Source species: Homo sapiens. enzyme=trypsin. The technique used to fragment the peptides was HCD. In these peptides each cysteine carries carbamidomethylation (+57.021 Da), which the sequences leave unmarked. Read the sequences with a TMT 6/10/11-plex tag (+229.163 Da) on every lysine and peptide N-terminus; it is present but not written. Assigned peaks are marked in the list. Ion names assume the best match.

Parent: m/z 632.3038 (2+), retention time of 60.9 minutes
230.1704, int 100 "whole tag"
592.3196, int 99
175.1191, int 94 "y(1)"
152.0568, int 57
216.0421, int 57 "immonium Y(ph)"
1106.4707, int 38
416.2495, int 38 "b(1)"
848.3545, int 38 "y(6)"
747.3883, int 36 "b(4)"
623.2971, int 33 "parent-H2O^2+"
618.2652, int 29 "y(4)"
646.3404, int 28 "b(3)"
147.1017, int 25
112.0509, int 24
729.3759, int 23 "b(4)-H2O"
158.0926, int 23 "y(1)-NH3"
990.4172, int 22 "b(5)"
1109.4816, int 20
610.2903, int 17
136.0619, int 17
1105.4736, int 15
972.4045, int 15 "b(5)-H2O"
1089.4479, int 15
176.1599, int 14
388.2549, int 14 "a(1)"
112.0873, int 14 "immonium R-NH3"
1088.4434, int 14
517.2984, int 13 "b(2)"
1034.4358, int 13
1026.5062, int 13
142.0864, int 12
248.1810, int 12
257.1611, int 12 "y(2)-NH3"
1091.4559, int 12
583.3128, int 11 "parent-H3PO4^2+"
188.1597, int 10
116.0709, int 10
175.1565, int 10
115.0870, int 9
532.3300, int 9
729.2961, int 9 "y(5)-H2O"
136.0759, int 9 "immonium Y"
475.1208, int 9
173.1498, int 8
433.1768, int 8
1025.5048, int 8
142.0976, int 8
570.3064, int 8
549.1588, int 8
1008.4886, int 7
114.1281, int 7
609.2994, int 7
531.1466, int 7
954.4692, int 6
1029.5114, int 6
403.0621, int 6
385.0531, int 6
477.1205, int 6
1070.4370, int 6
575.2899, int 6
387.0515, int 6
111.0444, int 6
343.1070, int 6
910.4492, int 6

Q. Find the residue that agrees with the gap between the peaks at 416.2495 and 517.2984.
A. The difference is 101.0489, which corresponds to threonine (T), residue mass 101.0477.

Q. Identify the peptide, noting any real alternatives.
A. WTETY(ph)VR
Confidence in the match: 99%

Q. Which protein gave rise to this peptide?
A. Eukaryotic translation initiation factor 3 subunit B (EIF3B, P55884), residues 335 to 341.

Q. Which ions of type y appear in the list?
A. y1, y4 and y6.